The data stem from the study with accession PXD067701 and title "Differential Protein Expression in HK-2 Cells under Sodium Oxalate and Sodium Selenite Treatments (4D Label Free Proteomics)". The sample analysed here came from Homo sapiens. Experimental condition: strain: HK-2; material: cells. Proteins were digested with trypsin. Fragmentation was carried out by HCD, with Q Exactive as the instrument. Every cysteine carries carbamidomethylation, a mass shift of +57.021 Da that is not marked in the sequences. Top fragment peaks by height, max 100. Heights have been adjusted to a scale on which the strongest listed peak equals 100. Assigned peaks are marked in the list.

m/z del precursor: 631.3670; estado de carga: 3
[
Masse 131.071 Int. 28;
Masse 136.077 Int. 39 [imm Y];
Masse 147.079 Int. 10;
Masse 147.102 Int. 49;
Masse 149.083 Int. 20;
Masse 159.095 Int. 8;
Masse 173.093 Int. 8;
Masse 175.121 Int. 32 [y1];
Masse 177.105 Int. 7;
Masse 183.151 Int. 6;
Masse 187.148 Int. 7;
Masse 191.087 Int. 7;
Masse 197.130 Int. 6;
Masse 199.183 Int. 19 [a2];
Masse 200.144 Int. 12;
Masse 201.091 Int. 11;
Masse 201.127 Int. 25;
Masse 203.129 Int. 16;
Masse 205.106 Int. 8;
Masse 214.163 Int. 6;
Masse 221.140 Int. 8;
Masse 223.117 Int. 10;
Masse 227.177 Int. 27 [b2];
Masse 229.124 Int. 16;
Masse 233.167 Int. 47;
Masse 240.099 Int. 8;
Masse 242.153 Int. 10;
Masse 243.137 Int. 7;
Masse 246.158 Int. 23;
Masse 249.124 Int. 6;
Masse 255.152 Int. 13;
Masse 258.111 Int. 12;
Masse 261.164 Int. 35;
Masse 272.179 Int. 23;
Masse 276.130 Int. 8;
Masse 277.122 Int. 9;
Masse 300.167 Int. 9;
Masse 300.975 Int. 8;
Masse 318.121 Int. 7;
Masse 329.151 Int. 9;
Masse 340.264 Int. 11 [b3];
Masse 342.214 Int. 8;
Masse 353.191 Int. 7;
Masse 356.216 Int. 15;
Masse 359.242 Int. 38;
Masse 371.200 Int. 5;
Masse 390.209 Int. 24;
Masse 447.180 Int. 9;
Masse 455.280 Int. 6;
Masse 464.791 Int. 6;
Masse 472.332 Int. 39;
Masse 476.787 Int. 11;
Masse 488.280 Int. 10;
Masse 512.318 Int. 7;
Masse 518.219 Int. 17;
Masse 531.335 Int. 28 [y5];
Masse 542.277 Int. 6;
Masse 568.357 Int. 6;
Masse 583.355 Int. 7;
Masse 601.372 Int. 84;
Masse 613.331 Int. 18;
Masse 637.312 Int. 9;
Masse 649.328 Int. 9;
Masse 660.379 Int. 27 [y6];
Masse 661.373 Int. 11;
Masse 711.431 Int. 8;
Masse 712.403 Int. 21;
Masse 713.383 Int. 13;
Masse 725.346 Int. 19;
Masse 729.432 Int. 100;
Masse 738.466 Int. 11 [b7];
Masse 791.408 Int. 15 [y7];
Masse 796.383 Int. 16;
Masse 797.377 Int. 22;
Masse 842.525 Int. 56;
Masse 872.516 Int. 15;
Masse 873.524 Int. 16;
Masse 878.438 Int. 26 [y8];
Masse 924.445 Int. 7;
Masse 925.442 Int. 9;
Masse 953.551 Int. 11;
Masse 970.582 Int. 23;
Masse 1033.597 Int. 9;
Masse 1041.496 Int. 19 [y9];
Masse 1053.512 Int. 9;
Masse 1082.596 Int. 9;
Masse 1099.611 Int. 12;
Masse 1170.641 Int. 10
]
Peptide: ILILVEGIYSMEGSIVR
Certainty: confident, 99%
Close rivals: none close
Modifications: none
Chemical formula: C86H146N20O25S
Explained intensity: 17%
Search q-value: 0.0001
Protein's organism: Homo sapiens
Precursor neutral mass: 1891.079 Da
Likely also present: LFEMGFAEQLQEIIAR [z=3] - y2 246.16, b2 261.16, y3 359.24, y5 601.37, y6 729.43, y9 1099.61